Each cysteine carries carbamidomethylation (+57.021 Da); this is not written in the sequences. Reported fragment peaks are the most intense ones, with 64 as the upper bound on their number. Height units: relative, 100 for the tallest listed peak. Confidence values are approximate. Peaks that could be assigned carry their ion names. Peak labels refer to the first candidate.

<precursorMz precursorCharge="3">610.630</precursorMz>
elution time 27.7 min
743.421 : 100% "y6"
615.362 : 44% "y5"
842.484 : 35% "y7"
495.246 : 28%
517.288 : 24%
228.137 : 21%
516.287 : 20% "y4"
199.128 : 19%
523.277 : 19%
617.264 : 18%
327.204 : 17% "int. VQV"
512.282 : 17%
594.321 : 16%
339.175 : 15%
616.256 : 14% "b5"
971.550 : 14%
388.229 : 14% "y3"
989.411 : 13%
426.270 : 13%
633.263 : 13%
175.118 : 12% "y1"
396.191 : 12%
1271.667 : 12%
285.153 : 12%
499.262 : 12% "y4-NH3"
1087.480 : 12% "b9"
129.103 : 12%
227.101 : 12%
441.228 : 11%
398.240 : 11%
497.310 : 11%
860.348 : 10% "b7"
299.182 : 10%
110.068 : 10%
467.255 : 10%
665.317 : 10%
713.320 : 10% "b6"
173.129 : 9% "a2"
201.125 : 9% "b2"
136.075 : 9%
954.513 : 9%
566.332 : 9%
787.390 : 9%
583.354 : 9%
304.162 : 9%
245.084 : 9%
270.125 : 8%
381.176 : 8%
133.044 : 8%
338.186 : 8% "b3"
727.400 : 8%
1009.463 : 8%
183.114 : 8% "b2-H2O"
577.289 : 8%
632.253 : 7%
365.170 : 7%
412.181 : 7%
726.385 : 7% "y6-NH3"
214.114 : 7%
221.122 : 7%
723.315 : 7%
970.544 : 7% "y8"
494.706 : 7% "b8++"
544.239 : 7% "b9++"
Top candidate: TVHMM(ox)PM(ox)QVQVQVNR, low, 45%; TVHM(ox)MPM(ox)QVQVQVNR, very low, 35%; TVHM(ox)M(ox)PMQVQVQVNR, very low, 15%
These differ only in where the modification sits.
Organism: Homo sapiens; Neutral mass: 1828.868 Da

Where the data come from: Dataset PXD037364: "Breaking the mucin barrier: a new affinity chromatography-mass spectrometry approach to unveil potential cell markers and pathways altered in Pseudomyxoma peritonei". Species listed for the study: Homo sapiens and Trypanosoma cruzi cruzi. Proteins were proteolysed with trypsin. Mass spectrometer: TripleTOF 6600.